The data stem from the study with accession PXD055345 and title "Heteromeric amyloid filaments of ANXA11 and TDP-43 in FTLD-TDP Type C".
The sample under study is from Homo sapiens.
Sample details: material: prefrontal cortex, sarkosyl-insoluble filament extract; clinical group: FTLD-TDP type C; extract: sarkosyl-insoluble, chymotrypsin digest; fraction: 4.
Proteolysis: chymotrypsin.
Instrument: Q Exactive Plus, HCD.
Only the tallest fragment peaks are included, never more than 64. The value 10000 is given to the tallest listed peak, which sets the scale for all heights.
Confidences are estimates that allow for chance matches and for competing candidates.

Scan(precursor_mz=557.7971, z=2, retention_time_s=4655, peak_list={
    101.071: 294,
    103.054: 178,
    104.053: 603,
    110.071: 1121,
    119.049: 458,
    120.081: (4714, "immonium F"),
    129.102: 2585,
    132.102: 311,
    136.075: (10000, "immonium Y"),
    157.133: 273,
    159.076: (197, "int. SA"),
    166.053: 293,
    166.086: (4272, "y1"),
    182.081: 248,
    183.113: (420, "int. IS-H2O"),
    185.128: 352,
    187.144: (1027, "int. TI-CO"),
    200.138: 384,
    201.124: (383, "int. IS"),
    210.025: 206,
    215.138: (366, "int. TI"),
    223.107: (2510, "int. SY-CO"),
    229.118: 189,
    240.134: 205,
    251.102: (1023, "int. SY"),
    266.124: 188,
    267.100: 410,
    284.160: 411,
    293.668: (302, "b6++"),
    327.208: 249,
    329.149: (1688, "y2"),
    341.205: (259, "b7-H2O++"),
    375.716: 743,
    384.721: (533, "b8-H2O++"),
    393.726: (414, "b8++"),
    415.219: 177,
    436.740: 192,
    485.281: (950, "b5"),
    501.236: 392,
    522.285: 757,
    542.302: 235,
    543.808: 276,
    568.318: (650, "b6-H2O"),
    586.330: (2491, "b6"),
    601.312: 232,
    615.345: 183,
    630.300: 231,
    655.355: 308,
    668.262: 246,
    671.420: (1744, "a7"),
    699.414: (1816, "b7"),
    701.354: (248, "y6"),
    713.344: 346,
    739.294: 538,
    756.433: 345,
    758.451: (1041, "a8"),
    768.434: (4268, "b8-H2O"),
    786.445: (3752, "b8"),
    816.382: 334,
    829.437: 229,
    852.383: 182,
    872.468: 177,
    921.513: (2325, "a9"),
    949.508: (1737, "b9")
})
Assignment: RLGSATISYF [99%]
Formula: C51H79N13O15 | Monoisotopic mass: 1113.5819 Da | Precursor error: -2.0 ppm | Share of listed intensity explained: 77% | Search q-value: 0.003 | Source protein: Endonuclease domain-containing 1 protein (ENDOD1, O94919) | Protein's organism: Homo sapiens | Order taken from the database: R1-S4